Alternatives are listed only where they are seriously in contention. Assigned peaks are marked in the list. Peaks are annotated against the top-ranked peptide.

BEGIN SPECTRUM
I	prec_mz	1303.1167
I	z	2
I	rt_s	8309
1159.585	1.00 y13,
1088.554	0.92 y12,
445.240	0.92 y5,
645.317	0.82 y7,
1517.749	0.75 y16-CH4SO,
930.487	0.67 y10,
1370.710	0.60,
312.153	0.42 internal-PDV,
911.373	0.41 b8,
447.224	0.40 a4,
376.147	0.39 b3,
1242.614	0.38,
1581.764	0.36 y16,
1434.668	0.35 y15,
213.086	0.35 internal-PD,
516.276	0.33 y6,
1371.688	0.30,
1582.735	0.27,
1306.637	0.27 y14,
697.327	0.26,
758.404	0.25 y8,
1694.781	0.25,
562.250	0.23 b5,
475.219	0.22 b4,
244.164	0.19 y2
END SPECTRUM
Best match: YPDVSYADLFQM(ox)ASATAIEASGGPK
How sure: 90%
Monoisotopic mass: 2604.2054 Da | Error: +5.2 ppm | Matched intensity: 82% | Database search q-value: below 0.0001 | From protein: L-ascorbate peroxidase (apx1, O49822) | Residues: 112-136 | Residues whose order the peaks leave open: Y1-D3, Y6-D8, S14-A15, T16-A17, S21-G23, P24-K25

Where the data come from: The material is from Chlamydomonas reinhardtii. Sample details: material: soluble secretome of mating gametes; extract: SDS-PAGE gel slice, tryptic digest. Enzyme: trypsin. The mass spectrometer used for acquisition was Orbitrap Fusion.